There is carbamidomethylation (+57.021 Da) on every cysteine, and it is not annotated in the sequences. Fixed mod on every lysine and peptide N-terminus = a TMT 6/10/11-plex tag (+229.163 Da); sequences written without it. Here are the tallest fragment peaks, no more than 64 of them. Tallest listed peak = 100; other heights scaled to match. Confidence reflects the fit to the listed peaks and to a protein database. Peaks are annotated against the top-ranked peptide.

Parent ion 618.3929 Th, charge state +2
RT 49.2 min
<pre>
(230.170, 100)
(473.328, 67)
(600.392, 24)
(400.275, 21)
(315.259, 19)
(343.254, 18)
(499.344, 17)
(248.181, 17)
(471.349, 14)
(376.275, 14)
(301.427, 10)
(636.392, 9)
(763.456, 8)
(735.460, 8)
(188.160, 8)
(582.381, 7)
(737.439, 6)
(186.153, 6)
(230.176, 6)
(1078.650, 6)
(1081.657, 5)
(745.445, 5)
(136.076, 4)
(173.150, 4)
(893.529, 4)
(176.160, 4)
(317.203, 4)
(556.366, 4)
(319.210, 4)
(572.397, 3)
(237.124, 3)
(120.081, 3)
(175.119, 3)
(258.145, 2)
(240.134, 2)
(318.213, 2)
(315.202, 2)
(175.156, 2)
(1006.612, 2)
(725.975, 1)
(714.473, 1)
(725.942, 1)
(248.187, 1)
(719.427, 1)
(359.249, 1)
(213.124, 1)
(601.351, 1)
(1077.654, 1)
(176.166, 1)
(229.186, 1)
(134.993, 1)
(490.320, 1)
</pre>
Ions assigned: y1 +K (376.275), y2 +P (473.328), y3 +Y (636.392), y4 +T (737.439), y6 +GV (893.529), b1 +L (343.254), b2 +G (400.275), b3 +V (499.344), b4 +T (600.392), b5 +Y (763.456), y1-NH3 (359.249), y4-H2O (719.427), b4-H2O (582.381), b5-H2O (745.445), a1 (315.259), a3 (471.349), a4 (572.397), a5 (735.460), int GVT-H2O (240.134), int GVT (258.145), immonium Y (136.076), whole tag (230.170)
Sequences that fit:
  LGVTYPK [99%]
Modifications: only the fixed ones; Error: +1.7 ppm; Matched intensity: 77%; Cleavages seen: 6 of 6; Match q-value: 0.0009; Measured neutral mass: 1234.771 Da

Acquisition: Sample source (organism): Mus musculus. The sample: run type: fraction series; material: hippocampus; time: 12 months of age; extract: RIPA-insoluble fraction (8 M urea, 2% SDS); tmt mix: wild type and N40K transgenic; fraction: 30. The sample was digested using trypsin. Data were collected with HCD fragmentation on Q Exactive HF.